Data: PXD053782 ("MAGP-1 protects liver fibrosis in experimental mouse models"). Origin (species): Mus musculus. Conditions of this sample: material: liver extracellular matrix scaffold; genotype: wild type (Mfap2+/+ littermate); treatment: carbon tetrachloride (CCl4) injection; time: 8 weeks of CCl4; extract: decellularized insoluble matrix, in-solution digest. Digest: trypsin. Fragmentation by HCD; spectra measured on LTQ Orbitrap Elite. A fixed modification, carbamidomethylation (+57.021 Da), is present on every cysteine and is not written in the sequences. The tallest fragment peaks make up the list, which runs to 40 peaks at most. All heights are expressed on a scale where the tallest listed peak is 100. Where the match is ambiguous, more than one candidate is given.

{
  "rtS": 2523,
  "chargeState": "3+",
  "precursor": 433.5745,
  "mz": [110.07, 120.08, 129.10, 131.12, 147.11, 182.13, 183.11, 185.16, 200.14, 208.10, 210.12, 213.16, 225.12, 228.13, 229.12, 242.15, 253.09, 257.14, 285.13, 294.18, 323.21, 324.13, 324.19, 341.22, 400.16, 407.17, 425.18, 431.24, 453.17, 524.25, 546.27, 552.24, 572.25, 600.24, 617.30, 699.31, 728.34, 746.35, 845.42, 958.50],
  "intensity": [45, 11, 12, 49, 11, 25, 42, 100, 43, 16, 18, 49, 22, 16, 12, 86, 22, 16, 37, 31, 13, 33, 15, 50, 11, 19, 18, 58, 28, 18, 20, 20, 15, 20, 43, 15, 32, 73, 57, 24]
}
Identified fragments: 147.11 y1, 294.18 y2, 431.24 y3, 546.27 y4, 617.30 y5, 746.35 y6, 845.42 y7, 958.50 y8, 242.15 b2, 341.22 b3, 129.10 y1-H2O, 728.34 y6-H2O, 225.12 b2-NH3, 323.21 b3-H2O, 324.19 b3-NH3, 185.16 int. VL-CO, 200.14 int. QV-CO, 213.16 int. VL, 228.13 int. QV, 229.12 int. VE, 253.09 int. DH, 257.14 int. HF-CO, 285.13 int. HF, 324.13 int. ADH, 400.16 int. DHF, 453.17 int. EADH, 110.07 imm(H), 120.08 imm(F)
Top hit: IQVLVEADHFK (firm, 99%)
Formula: C60H95N15O17 | Backbone bonds with an ion: 9 of 10 | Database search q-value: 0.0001 | From protein: Galectin-3 (Lgals3, P16110) | Location: 214-224 | Protein's organism: Mus musculus | Precursor neutral mass: 1297.702 Da